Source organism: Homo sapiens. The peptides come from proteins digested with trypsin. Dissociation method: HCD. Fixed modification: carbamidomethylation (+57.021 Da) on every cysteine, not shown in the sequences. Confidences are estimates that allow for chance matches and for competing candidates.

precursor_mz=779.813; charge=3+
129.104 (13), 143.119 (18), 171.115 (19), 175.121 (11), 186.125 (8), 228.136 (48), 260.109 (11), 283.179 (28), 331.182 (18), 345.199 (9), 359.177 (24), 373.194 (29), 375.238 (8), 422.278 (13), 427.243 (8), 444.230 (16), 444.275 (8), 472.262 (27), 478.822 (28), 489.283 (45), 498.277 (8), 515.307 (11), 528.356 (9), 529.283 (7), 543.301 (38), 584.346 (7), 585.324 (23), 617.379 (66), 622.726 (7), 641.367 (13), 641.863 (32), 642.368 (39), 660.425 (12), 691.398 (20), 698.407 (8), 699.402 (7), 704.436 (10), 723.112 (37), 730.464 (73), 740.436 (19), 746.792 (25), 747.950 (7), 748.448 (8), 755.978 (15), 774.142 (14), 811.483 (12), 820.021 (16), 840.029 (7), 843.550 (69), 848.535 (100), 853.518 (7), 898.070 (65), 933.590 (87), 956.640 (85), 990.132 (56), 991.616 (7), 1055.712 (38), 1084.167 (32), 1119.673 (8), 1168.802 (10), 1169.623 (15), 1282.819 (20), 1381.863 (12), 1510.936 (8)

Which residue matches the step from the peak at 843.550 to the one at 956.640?
It works out to 113.090, which fits leucine or isoleucine (L/I) (residue mass 113.084).

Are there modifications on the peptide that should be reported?
Modifications to report: none.

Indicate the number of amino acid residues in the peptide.
Residues: 22.

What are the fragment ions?
y1 (175.121), y3 (375.238), y4 (489.283), y5 (617.379), y6 (730.464), y7 (843.550), y7 2+ (422.278), y8 (956.640), y8 2+ (478.822), y9 (1055.712), y9 2+ (528.356), y10 (1168.802), y11 (1282.819), y13 (1510.936), y13 2+ (755.978), y14 2+ (820.021), y15 2+ (848.535), y16 2+ (898.070), y17 2+ (933.590), y18 2+ (990.132), y20 2+ (1084.167), y20 3+ (723.112), y21 2+ (1119.673), y21 3+ (746.792), b2 (171.115), b3 (228.136), b4 (359.177), b5 (472.262), b6 (543.301), b7 (642.368), b8 (699.402), b12 2+ (585.324), b13 2+ (641.863), b14 2+ (691.398), b15 2+ (747.950), y15-NH3 2+ (840.029), a2 (143.119), a4 (331.182), a6 (515.307), parent-NH3 3+ (774.142), int GK (186.125), int AGM (260.109), int AGML (373.194), b15 2+ isotope (748.448)

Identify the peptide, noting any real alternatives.
VAGMLAVGKEVNLVLLLKNLSR
Confidence in the match: 99%